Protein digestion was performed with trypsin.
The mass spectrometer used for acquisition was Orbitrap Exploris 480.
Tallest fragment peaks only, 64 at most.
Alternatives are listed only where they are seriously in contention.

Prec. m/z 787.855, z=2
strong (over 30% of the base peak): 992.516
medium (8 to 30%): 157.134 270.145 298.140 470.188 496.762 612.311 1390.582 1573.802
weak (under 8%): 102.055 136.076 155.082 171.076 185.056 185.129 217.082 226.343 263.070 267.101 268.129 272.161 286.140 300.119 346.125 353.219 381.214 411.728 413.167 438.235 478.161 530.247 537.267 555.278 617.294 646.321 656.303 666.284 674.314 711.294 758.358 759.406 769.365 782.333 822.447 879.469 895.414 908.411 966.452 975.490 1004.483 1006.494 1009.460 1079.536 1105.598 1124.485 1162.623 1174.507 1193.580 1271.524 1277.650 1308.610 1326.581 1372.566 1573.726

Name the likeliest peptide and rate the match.
AISEELDHALNDM(ox)T (confidence 0.99)

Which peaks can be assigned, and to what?
mz,ion
157.13,a2
1390.58,y12
966.45,b9
1079.54,b10
1308.61,b12
185.13,b2
895.41,b8
1372.57,y12-H2O
1326.58,y12-CH4SO
1193.58,b11
267.10,y2
346.13,internal-SEE
758.36,b7
1174.51,y10
102.06,y1-H2O
272.16,b3
478.16,y4-H2O
530.25,b5

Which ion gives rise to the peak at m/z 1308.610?
It is b12 at m/z 1308.610: the first 12 residues (AISEELDHALND), charge 1+.

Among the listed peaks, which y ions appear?
y2, y10 and y12.

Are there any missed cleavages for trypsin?
No.

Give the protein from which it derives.
Tropomyosin 3 (TPM3, A0A8C5ZUD5, Marmota marmota), residues 269 to 282; number of other genes with the same peptide: 6.